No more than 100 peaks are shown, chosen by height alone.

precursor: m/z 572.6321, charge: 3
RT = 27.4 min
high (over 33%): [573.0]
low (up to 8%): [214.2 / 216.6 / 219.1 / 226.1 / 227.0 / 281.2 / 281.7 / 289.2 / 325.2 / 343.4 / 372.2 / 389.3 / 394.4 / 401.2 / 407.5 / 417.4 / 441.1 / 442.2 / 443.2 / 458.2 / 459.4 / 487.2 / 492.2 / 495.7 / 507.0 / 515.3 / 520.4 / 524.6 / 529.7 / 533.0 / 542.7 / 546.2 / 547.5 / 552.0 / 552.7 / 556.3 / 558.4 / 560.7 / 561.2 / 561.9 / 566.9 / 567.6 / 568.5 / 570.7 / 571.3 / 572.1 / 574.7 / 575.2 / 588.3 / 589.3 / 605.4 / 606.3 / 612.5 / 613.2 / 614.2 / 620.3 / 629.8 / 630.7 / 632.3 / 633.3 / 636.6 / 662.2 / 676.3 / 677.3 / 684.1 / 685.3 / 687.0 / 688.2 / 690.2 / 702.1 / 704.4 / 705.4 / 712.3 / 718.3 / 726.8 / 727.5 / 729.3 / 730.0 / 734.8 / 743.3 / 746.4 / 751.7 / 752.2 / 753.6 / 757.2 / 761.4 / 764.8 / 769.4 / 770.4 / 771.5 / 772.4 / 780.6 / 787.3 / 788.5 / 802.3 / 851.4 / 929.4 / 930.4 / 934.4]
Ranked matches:
1. GREDFVPKPEETRR [0.99]
Elemental formula: C73H118N24O24
Theoretical neutral mass: 1714.8751 Da
Error: -0.4 ppm
Cleavages seen: 9 of 13
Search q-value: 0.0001
Order not fixed by the main ion series: G1-R2, E3-D4, E11-R13
Assigned peaks:
566.9	parent-H2O+++
394.4	y6++
507.0	y8++
704.4	b6
771.5	b13++
787.3	y6
629.8	y10++
705.4	b6 13C
929.4	b8
561.2	y4
769.4	y6-H2O
214.2	b2
788.5	y6 13C
690.2	y5
401.2	b7++
441.1	b4-NH3
556.3	y9++
325.2	b3-H2O

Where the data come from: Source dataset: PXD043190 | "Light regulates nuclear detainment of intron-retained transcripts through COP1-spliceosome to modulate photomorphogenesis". Taxonomy: Arabidopsis thaliana. Recorded for this sample: genotype: DCS5 overexpression (YFP tag); treatment: immunoprecipitation bait DCS5 (YFP tag). Cleaved with trypsin. Spectra from Orbitrap Fusion, fragmentation method HCD. The fragment scans are low resolution (about ±0.5 m/z).